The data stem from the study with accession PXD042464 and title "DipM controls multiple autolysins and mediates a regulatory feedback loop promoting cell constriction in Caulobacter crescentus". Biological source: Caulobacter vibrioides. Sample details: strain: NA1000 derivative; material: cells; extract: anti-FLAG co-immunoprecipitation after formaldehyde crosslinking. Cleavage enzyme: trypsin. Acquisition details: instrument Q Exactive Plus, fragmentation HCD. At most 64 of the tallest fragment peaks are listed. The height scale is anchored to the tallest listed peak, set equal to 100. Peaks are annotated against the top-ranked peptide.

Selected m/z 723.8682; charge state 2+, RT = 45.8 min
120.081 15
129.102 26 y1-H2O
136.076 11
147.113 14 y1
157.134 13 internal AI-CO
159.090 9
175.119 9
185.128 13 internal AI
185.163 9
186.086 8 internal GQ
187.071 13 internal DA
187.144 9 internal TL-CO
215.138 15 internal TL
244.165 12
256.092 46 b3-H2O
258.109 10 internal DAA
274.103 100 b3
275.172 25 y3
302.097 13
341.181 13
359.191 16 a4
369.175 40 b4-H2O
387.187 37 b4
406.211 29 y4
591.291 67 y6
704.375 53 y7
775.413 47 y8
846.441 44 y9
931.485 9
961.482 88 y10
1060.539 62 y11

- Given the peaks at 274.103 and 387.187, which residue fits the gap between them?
  The peaks are 113.084 apart, matching leucine or isoleucine (L/I) with residue mass 113.084.

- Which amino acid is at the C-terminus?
  The residue is lysine (K).

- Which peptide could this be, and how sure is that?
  {"GDTLVDAAIGQMGAK": "99%"}

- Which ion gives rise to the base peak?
  m/z 274.103: b3, the first 3 residues (GDT), charge 1+.